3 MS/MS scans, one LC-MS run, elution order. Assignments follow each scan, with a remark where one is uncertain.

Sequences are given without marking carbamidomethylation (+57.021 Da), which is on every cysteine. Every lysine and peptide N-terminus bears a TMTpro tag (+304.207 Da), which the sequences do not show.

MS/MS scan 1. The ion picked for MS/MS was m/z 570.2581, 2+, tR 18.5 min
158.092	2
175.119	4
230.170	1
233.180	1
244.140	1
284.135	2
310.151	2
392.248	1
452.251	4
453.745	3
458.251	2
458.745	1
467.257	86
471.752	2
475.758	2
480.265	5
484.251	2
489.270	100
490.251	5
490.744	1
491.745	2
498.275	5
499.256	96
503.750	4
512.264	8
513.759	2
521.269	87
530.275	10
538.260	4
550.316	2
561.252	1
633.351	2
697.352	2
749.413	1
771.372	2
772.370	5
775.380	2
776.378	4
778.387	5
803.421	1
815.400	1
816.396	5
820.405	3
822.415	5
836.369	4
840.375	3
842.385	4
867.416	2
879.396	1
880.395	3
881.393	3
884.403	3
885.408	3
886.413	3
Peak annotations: y1 +R = 175.12, b1 +S = 392.25, b3 +TG = 550.32, b4 +M[Oxidation] = 697.35, y1-NH3 = 158.09, y2-H3PO4 = 244.14, b4-CH4SO = 633.35, b6-H3PO4 = 867.42, precursor-H3PO4^2+ = 521.27, precursor-CH4SO^2+ = 538.26, precursor-H2O^2+ = 561.25
Likeliest peptide: STGM[Oxidation]TS[Phospho]R
ID confidence: moderate, 70%
Lower-ranked matches: STGM[Oxidation]T[Phospho]SR, very weak, 10%; another sequence or form, very weak, 20%
The peaks do not settle the modification site.

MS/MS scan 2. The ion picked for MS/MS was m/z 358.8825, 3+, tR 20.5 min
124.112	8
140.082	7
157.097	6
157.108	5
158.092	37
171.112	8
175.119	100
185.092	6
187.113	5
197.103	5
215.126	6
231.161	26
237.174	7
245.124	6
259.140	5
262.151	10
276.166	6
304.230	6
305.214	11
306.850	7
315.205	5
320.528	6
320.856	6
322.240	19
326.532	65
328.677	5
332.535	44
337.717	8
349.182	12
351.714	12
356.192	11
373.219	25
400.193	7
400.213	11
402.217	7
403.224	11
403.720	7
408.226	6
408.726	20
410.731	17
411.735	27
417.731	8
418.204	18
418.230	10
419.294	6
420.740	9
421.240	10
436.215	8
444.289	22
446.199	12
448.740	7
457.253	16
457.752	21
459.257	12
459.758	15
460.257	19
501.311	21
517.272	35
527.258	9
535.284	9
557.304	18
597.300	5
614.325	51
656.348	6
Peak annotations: y1 +R = 175.12, y2 +T = 276.17, y3 +P = 373.22, y3^2+ = 187.11, y5 +PS = 557.30, y6 +G = 614.33, b1^2+ +R = 231.16, b4^2+ +GPS = 351.71, y1-H2O = 157.11, y1-NH3 = 158.09, y2-NH3 = 259.14, y3-NH3 = 356.19, y6-NH3 = 597.30, b2-NH3 = 501.31, whole tag = 305.21
Likeliest peptide: RGPSPTR
ID confidence: strong, 95%
Lower-ranked matches: none close

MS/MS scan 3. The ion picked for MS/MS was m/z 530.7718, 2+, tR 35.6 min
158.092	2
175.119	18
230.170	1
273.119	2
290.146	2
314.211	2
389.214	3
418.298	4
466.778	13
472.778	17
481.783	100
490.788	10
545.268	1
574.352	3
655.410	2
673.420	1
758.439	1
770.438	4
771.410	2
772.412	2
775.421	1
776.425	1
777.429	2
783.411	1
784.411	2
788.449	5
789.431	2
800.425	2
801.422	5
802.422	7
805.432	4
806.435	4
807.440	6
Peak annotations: none made
Likeliest peptide: no peptide assigned

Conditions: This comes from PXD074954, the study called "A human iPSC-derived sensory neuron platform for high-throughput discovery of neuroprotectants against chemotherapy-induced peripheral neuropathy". This one is from Homo sapiens. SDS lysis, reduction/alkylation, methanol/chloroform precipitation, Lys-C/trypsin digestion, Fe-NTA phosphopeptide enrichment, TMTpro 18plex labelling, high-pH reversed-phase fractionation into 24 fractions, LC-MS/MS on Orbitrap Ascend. Conditions of this sample: run type: fraction series; extract: Fe-NTA phosphopeptide enrichment; fraction: 11. Digest: trypsin. The mass spectrometer used was Orbitrap Ascend, with HCD as the fragmentation method.